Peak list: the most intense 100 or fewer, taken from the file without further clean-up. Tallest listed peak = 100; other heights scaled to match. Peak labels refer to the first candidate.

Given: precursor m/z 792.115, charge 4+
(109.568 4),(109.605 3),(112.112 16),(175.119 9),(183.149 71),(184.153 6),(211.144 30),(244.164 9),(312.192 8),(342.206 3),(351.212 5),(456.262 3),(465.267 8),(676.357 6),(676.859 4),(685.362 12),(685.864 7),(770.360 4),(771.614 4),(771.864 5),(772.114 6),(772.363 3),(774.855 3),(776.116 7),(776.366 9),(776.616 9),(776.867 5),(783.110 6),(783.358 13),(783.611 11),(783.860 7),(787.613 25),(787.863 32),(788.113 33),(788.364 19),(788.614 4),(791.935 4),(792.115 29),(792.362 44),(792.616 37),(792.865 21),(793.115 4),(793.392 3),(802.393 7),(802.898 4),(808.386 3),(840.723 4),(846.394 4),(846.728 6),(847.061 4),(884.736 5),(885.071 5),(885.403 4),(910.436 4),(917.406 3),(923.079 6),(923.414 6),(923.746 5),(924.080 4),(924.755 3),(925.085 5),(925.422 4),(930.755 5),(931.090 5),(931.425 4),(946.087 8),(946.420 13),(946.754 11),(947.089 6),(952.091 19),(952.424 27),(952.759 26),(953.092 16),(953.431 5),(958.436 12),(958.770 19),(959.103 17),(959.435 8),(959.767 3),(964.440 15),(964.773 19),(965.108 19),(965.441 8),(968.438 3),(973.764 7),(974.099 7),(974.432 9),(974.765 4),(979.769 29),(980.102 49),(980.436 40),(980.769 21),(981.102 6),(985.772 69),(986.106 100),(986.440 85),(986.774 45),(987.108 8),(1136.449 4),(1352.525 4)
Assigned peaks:
175.119 → y1
244.164 → y3++
351.212 → y5++
465.267 → y7++
685.362 → y11++
802.393 → y13++
910.436 → y15++
846.394 → y21+++
884.736 → y22+++
923.079 → y23+++
952.091 → y24+++
985.772 → y25+++
211.144 → b2
312.192 → b3
342.206 → y5-H2O++
456.262 → y7-H2O++
676.357 → y11-H2O++
183.149 → a2
776.116 → p-CH4SO++++
787.613 → p-H2O++++
787.863 → p-NH3++++
792.115 → p++++
184.153 → a2 isotope
676.859 → y11-H2O++ isotope
685.864 → y11++ isotope
776.366 → p-CH4SO++++ isotope
776.616 → p-CH4SO++++ 2nd isotope
776.867 → p-CH4SO++++ 3rd isotope
788.113 → p-NH3++++ isotope
788.364 → p-NH3++++ 2nd isotope
788.614 → p-NH3++++ 3rd isotope
792.362 → p++++ isotope
792.616 → p++++ 2nd isotope
792.865 → p++++ 3rd isotope
802.898 → y13++ isotope
846.728 → y21+++ isotope
847.061 → y21+++ 2nd isotope
885.071 → y22+++ isotope
885.403 → y22+++ 2nd isotope
923.414 → y23+++ isotope
923.746 → y23+++ 2nd isotope
924.080 → y23+++ 3rd isotope
952.424 → y24+++ isotope
952.759 → y24+++ 2nd isotope
953.092 → y24+++ 3rd isotope
986.106 → y25+++ isotope
986.440 → y25+++ 2nd isotope
986.774 → y25+++ 3rd isotope
Rank 1: [+26.0157]-ALTSDDDRPYADTDSM[+15.9949]PEVDLDVDRRR (fairly high, 85%)
Matched intensity: 65%; Cleavages seen: 12 of 26; Source protein: Chromosome condensation protein dpy-27 (dpy-27, P48996); Neutral mass: 3164.431 Da; Residues whose order the peaks leave open: A1-L2, D7-D12, T13-D14, S15-M16, P17-D20, L21-D22, V23-D24

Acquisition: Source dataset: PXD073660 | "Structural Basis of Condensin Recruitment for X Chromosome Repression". The sample under study is from Caenorhabditis elegans. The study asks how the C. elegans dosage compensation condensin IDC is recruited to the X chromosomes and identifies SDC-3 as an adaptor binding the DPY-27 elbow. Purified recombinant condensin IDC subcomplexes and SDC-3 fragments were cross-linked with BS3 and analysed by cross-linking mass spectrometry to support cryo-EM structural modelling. Sample conditions: treatment: BS3 cross-linking; dose: 0.5 mM BS3; extract: in-gel trypsin digest of cross-linked bands. The proteins underwent trypsin digestion. Instrument: Orbitrap Ascend.